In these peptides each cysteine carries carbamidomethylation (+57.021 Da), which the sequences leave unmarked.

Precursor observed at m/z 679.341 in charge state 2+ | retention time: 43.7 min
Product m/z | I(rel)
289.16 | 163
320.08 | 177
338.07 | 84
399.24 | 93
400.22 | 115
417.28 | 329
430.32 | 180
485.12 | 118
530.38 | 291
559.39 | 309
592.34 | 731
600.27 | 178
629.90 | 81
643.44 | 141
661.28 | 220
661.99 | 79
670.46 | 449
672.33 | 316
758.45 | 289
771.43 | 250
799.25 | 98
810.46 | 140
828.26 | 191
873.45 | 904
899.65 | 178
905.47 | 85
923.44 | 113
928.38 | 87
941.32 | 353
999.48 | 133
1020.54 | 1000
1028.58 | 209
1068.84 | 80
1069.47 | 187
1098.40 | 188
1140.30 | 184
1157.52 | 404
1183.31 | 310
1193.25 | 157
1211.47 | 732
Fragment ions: 289.16 -> y3; 417.28 -> y4; 530.38 -> y5; 643.44 -> y6; 758.45 -> y7; 873.45 -> y8; 1020.54 -> y9; 1183.31 -> y10; 592.34 -> y10++; 338.07 -> b3; 485.12 -> b4; 600.27 -> b5; 828.26 -> b7; 941.32 -> b8; 1069.47 -> b9; 1140.30 -> b10; 1211.47 -> b11; 399.24 -> y4-H2O; 400.22 -> y4-NH3; 320.08 -> b3-H2O; 810.46 -> b7-H2O; 923.44 -> b8-H2O; 670.46 -> prec-H2O++
Hits:
1. SSYFDDILQAAK, probability 0.99
PTMs: none; Calculated mass: 1356.6561 Da; Share of listed intensity explained: 70%; Bond coverage: 10 of 11; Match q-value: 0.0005; Organism: Acetobacterium wieringae; Residues the ladder does not order: none

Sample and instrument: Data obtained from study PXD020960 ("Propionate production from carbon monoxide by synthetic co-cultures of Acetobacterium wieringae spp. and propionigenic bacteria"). Species listed for the study: Acetobacterium wieringae and Anaerotignum neopropionicum DSM 3847. Sample details: strain: Acetobacterium wieringae strain JM + Anaerotignum neopropionicum DSM 3847; material: cell pellet; treatment: carbon monoxide with 20 mM acetate; medium: basal medium with 1 mM formate, 0.1 g/L yeast extract, 20 mM acetate, CO/N2/CO2 (50:30:20) headspace; time: day 15; extract: SDS lysate, in-gel trypsin digest; fraction: gel slice 3. Proteins were proteolysed with trypsin. Instrument: LTQ Orbitrap, CID. Fragments were measured at unit resolution, so match them within 0.5 m/z.